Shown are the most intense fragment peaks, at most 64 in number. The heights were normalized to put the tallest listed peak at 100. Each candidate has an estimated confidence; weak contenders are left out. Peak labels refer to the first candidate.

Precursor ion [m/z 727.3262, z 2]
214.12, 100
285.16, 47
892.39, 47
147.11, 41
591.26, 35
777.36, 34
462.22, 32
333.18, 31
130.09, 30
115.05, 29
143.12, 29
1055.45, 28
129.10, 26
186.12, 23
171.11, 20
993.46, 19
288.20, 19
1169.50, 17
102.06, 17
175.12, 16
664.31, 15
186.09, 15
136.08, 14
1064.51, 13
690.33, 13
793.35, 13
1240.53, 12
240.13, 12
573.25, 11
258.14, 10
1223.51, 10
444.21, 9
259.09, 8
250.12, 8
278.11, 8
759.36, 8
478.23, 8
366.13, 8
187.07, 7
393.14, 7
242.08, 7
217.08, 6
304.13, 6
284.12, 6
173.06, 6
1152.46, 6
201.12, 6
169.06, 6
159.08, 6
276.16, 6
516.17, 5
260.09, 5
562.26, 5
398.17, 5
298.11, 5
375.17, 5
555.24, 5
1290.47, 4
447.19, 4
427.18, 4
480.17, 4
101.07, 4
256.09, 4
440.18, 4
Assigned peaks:
147.11: y1 +K
276.16: y2 +E
333.18: y3 +G
462.22: y4 +E
591.26: y5 +E
690.33: y6 +V
777.36: y7 +S
892.39: y8 +D
1055.45: y9 +Y
1169.50: y10 +N
1240.53: y11 +A
115.05: b1 +(+43.01)-A
214.12: b2 +V
285.16: b3 +A
562.26: b5 +NY
129.10: y1-H2O
130.09: y1-NH3
258.14: y2-H2O
444.21: y4-H2O
573.25: y5-H2O
759.36: y7-H2O
1152.46: y10-NH3
1223.51: y11-NH3
186.12: a2
143.12: int(VA-CO)
159.08: int(EG-CO)
169.06: int(EG-H2O)
171.11: int(VA)
186.09: int(AN)
187.07: int(EG)
250.12: int(NY-CO)
259.09: int(EE)
278.11: int(NY)
366.13: int(YDS)
393.14: int(NYD)
480.17: int(NYDS)
102.06: immonium E
136.08: immonium Y
Interpretation: (+43.01)-AVANYDSVEEGEK
Match probability: 0.99
Alternatives: none
PTMs: carbamylation on the N-terminus
Molecular formula: C60H92N16O26
Calculated mass: 1452.6369 Da
Bond coverage: 12 of 12
Source protein: Peroxisomal multifunctional enzyme type 2 (HSD17B4, P51659)
Residues: 69-81
Taxon: Homo sapiens
Order taken from the database: none

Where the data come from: This sample is of Homo sapiens origin. Conditions of this sample: clinical group: histologically normal; time: adult; material: adrenal gland; extract: basic reversed-phase peptide fractionation; method: basic reversed-phase fractionation, LTQ Orbitrap Velos; fraction: 32. The proteins were cleaved with trypsin. Fragmentation used: HCD.